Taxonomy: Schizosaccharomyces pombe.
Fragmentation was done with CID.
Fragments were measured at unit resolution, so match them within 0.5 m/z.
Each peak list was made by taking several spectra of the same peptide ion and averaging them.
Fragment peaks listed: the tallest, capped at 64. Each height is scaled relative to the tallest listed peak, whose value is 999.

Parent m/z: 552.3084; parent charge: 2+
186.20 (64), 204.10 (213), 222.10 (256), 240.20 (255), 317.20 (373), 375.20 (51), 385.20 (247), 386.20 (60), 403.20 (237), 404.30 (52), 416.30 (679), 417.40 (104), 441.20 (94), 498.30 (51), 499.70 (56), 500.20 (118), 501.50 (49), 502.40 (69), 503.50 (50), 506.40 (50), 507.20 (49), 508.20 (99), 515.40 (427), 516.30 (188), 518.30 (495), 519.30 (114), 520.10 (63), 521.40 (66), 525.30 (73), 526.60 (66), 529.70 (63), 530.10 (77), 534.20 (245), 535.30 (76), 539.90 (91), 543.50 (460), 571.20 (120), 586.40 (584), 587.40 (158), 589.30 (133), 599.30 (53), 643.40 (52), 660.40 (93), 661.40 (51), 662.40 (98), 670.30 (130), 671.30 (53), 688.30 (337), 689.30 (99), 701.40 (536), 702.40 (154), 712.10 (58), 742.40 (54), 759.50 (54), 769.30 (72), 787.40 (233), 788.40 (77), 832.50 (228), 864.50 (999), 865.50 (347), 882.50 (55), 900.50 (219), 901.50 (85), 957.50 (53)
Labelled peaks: y2 204.10 | y3 317.20 | y4 416.30 | y5 515.40 | y6 586.40 | y7 701.40 | y8 864.50 | b2 240.20 | b3 403.20 | b4 518.30 | b5 589.30 | b6 688.30 | b7 787.40 | b8 900.50 | b9 957.50 | y2-H2O 186.20 | y5-NH3 498.30 | b2-H2O 222.10 | b3-H2O 385.20 | b4-H2O 500.20 | b5-H2O 571.20 | b6-H2O 670.30 | b7-H2O 769.30 | b8-H2O 882.50 | a3 375.20 | a7 759.50 | precursor-H2O^2 543.50 | b3+i 404.30 | y4+i 417.40 | y5+i 516.30 | b4+i 519.30 | y6+i 587.40 | b6+i 689.30 | y7+i 702.40 | b7+i 788.40 | y8+i 865.50 | b8+i 901.50
Putative peptide: Q(-17.03)KYDAVVLGK
Confidence: 99%
Mods: cyclisation to pyroglutamate on Q1; Calculated monoisotopic mass: 1102.6023 Da; Matched intensity: 81%; Stretches of unproven order: Q1-K2